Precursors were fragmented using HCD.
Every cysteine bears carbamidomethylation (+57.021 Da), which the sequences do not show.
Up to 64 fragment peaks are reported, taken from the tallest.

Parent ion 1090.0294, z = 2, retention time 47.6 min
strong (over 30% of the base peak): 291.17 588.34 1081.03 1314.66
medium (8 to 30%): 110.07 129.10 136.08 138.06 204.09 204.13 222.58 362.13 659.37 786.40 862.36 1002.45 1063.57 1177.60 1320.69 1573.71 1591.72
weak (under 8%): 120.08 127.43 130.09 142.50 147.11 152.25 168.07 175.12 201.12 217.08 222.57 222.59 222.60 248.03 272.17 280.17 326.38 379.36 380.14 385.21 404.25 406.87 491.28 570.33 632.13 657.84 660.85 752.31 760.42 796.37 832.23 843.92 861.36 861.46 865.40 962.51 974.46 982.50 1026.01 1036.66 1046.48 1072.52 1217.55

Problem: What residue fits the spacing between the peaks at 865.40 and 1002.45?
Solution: The spacing comes out at 137.05. That corresponds to histidine (H), residue mass 137.06.

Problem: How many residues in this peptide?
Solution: 22 amino acid residues.

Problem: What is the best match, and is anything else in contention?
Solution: Q[Deamidated]SYLDSGIHSGATTTAPSLSGK
Chance of being right: 0.99

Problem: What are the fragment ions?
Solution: y1 = 147.11, y2 = 204.13, y3 = 291.17, y4 = 404.25, y5 = 491.28, y6 = 588.34, y7 = 659.37, y8 = 760.42, y9 = 861.46, y10 = 962.51, y13 = 1177.60, y14 = 1314.66, y14++ = 657.84, y17++ = 786.40, y18++ = 843.92, b2 = 217.08, b3 = 380.14, b7 = 752.31, b8 = 865.40, b9 = 1002.45, b12 = 1217.55, b16 = 1591.72, b16++ = 796.37, y1-H2O = 129.10, y1-NH3 = 130.09, y6-H2O = 570.33, b3-H2O = 362.13, b16-H2O = 1573.71, a9 = 974.46, precursor-H2O++ = 1081.03, int. SL = 201.12, int. PSLS = 385.21, H immonium = 110.07, Y immonium = 136.08

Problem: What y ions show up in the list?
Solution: y1, y2, y3, y4, y5, y6, y7, y8, y9, y10, y13, y14, y17 and y18.

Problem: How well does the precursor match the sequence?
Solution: Taking 1090.0293 as the calculated m/z, the error equals +0.1 ppm.